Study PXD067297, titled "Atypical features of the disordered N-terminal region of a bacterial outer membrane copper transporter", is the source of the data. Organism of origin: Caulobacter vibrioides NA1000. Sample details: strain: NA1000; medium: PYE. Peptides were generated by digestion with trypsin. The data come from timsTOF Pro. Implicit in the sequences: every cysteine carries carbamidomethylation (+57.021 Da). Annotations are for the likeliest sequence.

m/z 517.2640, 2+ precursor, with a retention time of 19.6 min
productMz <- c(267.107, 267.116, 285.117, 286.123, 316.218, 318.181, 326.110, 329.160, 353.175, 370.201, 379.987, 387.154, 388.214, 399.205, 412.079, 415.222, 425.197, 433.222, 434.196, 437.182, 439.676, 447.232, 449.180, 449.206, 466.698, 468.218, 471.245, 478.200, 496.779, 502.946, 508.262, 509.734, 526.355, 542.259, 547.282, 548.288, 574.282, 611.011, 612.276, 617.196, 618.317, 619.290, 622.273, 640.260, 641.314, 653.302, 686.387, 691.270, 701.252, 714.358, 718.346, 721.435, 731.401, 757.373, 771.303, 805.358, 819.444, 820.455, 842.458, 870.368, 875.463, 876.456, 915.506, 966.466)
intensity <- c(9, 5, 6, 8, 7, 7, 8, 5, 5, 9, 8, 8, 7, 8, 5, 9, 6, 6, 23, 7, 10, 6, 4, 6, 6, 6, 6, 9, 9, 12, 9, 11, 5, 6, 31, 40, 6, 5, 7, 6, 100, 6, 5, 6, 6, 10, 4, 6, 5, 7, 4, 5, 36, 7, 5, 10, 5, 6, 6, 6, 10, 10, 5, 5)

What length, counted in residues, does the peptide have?
11 residues in total.

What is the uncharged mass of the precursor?
The expression (m/z − 1.00728) × 2 evaluates to 1032.513 Da.

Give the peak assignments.
y(4) = 434.196, y(5) = 547.282, y(6) = 618.317, y(7) = 731.401, y(9) = 875.463, b(4)-18 = 285.117, precursor-18^2+ = 508.262

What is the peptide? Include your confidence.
{"ASGSIAISGDR": "99%"}

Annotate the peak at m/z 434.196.
The ion y(4) gives the peak at m/z 434.196; it corresponds to the last 4 residues (SGDR), charge 1+.